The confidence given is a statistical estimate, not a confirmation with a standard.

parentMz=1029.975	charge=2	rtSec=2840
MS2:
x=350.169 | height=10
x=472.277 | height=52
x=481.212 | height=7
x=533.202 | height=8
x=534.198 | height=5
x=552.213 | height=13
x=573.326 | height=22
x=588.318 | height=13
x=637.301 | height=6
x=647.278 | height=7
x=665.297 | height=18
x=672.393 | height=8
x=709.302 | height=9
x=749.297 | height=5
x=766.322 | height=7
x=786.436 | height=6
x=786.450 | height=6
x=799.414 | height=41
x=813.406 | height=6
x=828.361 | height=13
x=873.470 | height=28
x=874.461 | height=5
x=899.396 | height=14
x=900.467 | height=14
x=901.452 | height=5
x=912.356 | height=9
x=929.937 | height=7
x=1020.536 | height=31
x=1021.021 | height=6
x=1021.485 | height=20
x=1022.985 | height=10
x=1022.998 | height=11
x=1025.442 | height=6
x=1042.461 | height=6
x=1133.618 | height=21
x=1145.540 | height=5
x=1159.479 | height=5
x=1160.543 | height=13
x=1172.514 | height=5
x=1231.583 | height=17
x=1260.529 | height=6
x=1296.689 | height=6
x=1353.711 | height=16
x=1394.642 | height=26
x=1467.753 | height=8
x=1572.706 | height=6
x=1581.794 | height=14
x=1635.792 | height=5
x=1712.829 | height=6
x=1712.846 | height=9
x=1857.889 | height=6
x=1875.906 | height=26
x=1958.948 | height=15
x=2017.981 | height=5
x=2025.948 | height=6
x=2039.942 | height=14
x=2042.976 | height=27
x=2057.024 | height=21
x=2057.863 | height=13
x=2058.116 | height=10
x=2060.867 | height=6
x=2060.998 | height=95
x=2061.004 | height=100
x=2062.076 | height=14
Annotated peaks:
534.198 → b4-H2O
552.213 → b4
588.318 → y5
637.301 → a5
665.297 → b5
799.414 → y7
828.361 → b6
899.396 → b7
900.467 → y8
1159.479 → b9
1160.543 → y10
1231.583 → y11
1260.529 → b10
1394.642 → y12
1635.792 → y14
Interpretation: EMYQIYAEMTPNPNVMK - 0.99
Modifications: none | Elemental formula: C90H139N21O28S3 | Matched intensity: 22% | From protein: NifU family protein (D1631_16100, A0A3M7L5M2) | Neutral mass: 2057.935 Da | Order taken from the database: E1-Y3, E8-M9, P11-N12, P13-K17

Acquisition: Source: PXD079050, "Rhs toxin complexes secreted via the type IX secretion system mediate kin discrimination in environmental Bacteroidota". In terms of species, the sample is from Chryseobacterium nematophagum. Recorded for this sample: material: culture supernatant (secreted proteins); time: overnight culture; extract: TCA precipitation. Proteins were proteolysed with trypsin. Mass spectrometer used: timsTOF HT.